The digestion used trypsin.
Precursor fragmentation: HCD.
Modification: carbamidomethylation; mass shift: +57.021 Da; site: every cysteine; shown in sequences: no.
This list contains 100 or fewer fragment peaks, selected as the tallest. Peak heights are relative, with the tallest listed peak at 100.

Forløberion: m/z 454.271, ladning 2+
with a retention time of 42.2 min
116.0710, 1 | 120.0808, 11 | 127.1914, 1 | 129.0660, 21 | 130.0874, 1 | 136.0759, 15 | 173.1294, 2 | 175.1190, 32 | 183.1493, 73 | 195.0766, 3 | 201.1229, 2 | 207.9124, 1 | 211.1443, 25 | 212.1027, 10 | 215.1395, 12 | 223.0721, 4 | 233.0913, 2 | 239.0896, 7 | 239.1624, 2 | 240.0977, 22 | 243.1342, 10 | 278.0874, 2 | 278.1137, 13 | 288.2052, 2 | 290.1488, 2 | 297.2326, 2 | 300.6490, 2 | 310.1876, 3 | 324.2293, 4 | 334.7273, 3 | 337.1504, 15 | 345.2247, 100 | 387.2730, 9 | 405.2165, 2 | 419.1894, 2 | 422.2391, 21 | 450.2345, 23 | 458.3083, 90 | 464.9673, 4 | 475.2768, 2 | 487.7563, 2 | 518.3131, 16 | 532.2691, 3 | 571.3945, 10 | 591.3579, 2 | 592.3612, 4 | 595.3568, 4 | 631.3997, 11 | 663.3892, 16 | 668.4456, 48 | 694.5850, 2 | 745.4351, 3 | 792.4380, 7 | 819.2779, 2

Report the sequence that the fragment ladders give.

The 2+ precursor at m/z 454.271 corresponds to a neutral mass of 906.527 Da.

With water plus a proton (19.018) as the starting point, the y ladder from the C-terminus reads:
y1 175.1190: +156.1012 = R
y2 288.2052: +113.0862 = L/I
y3 345.2247: +57.0195 = G
y4 458.3083: +113.0836 = L/I
y5 571.3945: +113.0862 = L/I
y6 668.4456: +97.0511 = P
Final y -> MH+: 239.09 = unidentified residues

b ions in order from the N-terminus, measured from a proton (1.007):
b ion 240.0977: +239.0904 = unidentified residues
b ion 337.1504: +97.0527 = P
b ion 450.2345: +113.0841 = L/I

So far the sequence reads <gap 239.0904>PLLGLR, with masses in place of the unread parts. Any L could be I.

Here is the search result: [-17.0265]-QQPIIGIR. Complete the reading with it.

[-17.0265]-QQ accounts for the 239.0904 gap (calc. 239.091).
The peptide's calculated mass is 906.529 Da.

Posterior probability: 99%
Ion assignments:
y1 175.1190
internal PI-28 183.1493
internal PI 211.1443
a2 212.1027
b2-17 223.0721
b2 240.0977
y2 288.2052
internal PII 324.2293
y6^2+ 334.7273
b3 337.1504
y3 345.2247
a4 422.2391
b4 450.2345
y4 458.3083
y5 571.3945
y6 668.4456